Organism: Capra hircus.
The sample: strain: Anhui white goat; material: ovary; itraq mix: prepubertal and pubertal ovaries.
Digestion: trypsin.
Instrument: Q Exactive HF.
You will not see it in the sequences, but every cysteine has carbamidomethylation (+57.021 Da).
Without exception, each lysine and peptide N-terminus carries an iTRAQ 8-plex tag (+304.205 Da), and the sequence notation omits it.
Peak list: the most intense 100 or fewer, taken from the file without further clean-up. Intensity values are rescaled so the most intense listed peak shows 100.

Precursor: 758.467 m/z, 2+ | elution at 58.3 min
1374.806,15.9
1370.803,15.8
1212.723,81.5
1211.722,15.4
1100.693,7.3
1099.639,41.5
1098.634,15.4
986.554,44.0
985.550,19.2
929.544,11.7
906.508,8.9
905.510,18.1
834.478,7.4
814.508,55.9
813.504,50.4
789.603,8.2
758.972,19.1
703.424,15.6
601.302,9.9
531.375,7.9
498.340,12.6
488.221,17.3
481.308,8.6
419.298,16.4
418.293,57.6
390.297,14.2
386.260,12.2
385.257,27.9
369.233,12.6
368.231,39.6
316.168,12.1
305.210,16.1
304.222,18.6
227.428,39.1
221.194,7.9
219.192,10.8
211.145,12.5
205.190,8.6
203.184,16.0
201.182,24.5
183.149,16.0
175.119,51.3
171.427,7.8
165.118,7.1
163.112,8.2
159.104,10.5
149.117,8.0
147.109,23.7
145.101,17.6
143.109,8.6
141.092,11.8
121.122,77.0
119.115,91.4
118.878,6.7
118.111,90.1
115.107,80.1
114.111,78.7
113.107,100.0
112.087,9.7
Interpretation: LIGDMALLPIR
Estimated confidence: 99%
Competing matches: -
Mods: only the fixed ones
Theoretical neutral mass: 1514.9161 Da
Explained intensity: 61%
Bond coverage: 8 of 10
Species: Capra hircus
Fragment matches: {"112.087": "R-NH3 immonium", "113.107": "reporter", "114.111": "reporter", "115.107": "reporter", "118.111": "reporter", "119.115": "reporter", "121.122": "reporter", "175.119": "y1", "305.210": "whole tag", "316.168": "int MAL", "368.231": "y3-NH3", "369.233": "y3-NH3 13C", "385.257": "y3", "386.260": "y3 13C", "390.297": "a1", "418.293": "b1", "419.298": "b1 13C", "481.308": "y4-NH3", "498.340": "y4", "531.375": "b2", "703.424": "b4", "813.504": "y7", "834.478": "b5", "905.510": "b6", "906.508": "b6 13C", "985.550": "y9", "1098.634": "y10"}